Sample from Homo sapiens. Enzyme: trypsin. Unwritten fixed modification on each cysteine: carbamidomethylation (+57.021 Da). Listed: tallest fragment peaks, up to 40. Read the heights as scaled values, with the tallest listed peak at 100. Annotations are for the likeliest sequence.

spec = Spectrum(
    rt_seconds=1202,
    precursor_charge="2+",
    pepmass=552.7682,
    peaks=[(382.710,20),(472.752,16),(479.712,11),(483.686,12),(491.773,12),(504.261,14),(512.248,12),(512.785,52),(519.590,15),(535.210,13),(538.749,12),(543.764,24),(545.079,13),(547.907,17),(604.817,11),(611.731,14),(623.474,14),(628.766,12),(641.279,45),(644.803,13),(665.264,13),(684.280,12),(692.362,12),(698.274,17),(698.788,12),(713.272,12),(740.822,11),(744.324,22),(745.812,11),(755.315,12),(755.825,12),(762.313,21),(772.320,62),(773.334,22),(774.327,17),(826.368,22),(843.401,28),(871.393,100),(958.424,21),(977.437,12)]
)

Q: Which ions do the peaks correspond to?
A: 641.279 b(4) | 772.320 b(5) | 871.393 b(6) | 958.424 b(7) | 479.712 b(7)++ | 744.324 a(5) | 543.764 parent-H2O++

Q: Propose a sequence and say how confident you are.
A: RQLY[Phospho]MVSK
Confidence in the match: high

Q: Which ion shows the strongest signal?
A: The ion b(6) gives the peak at m/z 871.393; it corresponds to the first 6 residues (RQLYMV), charge 1+.

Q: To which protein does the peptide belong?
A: RNA cytosine C(5)-methyltransferase NSUN2 (NSUN2, Q08J23), residues 558 to 565.

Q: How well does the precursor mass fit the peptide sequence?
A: The deviation from the calculated m/z of 552.7672 is +1.8 ppm.

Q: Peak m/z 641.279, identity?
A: m/z 641.279 is due to b(4), that is, the first 4 residues (RQLY), charge 1+.